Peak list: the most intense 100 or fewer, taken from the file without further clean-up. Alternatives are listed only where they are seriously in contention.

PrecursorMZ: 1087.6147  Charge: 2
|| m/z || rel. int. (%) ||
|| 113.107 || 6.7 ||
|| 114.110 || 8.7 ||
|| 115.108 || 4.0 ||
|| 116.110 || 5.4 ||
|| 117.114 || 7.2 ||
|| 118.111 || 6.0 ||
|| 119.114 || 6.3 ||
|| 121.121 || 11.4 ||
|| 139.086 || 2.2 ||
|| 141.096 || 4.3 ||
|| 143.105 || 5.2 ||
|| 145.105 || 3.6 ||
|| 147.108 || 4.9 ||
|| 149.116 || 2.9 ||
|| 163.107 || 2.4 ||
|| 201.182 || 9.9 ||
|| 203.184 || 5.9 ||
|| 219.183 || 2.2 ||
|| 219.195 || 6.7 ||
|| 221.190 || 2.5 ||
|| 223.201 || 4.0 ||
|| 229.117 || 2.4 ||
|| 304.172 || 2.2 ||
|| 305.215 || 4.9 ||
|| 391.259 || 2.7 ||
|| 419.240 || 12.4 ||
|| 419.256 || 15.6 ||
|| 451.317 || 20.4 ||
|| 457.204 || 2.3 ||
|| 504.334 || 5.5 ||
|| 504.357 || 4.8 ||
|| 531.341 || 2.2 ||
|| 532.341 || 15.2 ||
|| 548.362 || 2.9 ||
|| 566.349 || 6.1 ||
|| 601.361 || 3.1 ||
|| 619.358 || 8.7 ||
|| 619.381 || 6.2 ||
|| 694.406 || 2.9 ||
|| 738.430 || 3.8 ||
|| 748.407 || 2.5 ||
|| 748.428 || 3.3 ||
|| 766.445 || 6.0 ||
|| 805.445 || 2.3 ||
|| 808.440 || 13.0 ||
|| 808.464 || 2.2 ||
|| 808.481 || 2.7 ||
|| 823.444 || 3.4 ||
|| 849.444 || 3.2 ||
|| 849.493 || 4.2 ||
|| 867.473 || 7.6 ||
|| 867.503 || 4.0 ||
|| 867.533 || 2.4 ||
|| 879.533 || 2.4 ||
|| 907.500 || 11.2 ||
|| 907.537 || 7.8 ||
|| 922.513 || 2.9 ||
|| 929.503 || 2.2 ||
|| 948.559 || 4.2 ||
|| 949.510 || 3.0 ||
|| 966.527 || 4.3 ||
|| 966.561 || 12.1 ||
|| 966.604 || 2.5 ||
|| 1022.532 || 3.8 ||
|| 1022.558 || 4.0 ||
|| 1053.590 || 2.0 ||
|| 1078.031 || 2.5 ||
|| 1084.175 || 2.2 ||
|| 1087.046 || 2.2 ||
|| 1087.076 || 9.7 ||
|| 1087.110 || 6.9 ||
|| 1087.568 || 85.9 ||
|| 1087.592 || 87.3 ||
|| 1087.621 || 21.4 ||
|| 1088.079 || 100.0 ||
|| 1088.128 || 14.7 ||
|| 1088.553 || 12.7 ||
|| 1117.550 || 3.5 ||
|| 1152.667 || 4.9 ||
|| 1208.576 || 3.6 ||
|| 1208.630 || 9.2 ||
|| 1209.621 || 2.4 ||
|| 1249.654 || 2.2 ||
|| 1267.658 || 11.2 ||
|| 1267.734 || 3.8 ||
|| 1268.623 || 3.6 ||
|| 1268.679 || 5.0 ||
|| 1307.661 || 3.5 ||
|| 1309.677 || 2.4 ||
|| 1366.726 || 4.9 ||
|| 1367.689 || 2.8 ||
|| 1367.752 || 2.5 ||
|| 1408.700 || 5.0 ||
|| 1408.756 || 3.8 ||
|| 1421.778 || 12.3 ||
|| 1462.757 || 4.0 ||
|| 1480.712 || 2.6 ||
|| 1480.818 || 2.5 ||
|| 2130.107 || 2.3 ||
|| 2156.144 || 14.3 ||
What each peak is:
reporter	113.107
reporter	114.110
reporter	115.108
reporter	116.110
reporter	117.114
reporter	118.111
reporter	119.114
reporter	121.121
tag ion	305.215
a1	391.259
b1	419.256
y1	451.317
b2	532.341
y2	566.349
b3-H2O	601.361
b3	619.381
y3	694.406
b4-H2O	748.428
b4	766.445
y5	808.440
b5-H2O	849.493
b5	867.473
y6	907.500
b6-H2O	948.559
b6	966.561
y7	1022.532
precursor++	1087.592
y8	1208.630
b8-H2O	1249.654
b8	1267.658
b9	1366.726
y10	1408.756
b11-H2O	1462.757
Leading candidate: (itraq8)-NISFTVWDVGGQDK(itraq8) 99%
Calculated monoisotopic mass: 2173.1629 Da | Bonds covered: 12 of 13 | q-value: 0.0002 | Observed mass: 2173.215 Da

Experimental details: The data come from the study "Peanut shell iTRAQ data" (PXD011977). Sample from Arachis hypogaea. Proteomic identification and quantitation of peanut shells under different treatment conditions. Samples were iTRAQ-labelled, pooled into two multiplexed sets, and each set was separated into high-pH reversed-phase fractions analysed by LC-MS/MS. Sample details: run type: fraction series; material: shell; extract: high-pH reversed-phase peptide fraction; itraq channels: mixed treatment conditions. Peptides were generated by digestion with trypsin. Instrument | TripleTOF 5600.